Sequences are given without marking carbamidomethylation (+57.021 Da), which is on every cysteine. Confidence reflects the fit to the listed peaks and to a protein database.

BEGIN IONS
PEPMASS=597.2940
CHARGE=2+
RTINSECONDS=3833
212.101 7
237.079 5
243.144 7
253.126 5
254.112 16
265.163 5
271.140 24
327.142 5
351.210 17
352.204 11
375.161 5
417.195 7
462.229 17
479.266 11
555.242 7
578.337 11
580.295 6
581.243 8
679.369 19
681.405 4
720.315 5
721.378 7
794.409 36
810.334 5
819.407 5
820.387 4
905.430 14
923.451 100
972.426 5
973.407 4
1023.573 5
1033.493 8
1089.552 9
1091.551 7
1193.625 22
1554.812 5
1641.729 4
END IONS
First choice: NGVEDTVQFGK
Match probability: 99%
Precursor error: +0.9 ppm | Backbone bonds with an ion: 6 of 10 | Measured neutral mass: 1192.573 Da
Labelled peaks: 923.451 is y8, 794.409 is y7, 271.140 is b3, 679.369 is y6, 351.210 is y3, 462.229 is y8^2, 254.112 is b3-NH3, 905.430 is y8-H2O, 479.266 is y4, 578.337 is y5, 243.144 is a3, 253.126 is b3-H2O, 972.426 is b9-H2O, 973.407 is b9-NH3

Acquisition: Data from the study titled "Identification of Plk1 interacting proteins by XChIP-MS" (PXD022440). Taxon: Xenopus laevis. Formaldehyde cross-linked nuclei, sonication, immunoprecipitation with anti-Plk1 or pre-immune serum on protein A Sepharose, short SDS-PAGE, in-gel trypsin digestion; nanoRSLC C18 75 cm, 180 min gradient, TripleTOF 4600, DDA top 20 CID. Experimental condition: material: chromatin immunoprecipitate from sperm nuclei replicated in egg extract; extract: formaldehyde cross-linked chromatin immunoprecipitation, in-gel tryptic digest. Digestion of the proteins employed trypsin. MS/MS acquired on TripleTOF 4600.